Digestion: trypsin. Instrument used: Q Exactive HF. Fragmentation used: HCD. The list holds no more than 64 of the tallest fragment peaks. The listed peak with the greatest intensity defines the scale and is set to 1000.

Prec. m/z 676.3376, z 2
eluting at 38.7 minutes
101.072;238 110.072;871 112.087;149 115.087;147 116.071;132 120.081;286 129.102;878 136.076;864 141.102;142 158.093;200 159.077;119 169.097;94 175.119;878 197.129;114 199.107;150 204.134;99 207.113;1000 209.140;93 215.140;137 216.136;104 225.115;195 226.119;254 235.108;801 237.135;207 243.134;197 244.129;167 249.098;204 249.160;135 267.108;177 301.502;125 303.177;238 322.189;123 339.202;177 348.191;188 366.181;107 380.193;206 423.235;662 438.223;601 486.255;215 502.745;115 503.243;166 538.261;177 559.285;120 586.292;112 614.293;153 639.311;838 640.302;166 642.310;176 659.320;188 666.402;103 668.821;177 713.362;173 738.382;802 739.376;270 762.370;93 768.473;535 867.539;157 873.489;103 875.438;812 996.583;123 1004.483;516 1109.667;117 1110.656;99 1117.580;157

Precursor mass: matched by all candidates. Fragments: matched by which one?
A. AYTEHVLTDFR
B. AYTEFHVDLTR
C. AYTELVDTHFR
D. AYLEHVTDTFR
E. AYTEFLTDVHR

AYLEHVTDTFR, candidate D.

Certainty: confident, 99%
Ions assigned: Imm-H (110.072), Imm-R-NH3 (112.087), Imm-F (120.081), Imm-Y (136.076), y_1-NH3 (158.093), y_1 (175.119), a_2 (207.113), int(HV-CO) (209.140), int(LE-CO) (215.140), b_2 (235.108), int(HV) (237.135), int(LE) (243.134), int(EH-H2O) (249.098), int(EH) (267.108), y_2 (322.189), b_3 (348.191), int(LEH) (380.193), y_3 (423.235), y_7^2 (438.223), y_8^2 (502.745), y_4 (538.261), y_9^2 (559.285), b_5 (614.293), y_5 (639.311), b_6 (713.362), y_6 (738.382), y_7 (875.438), y_8 (1004.483)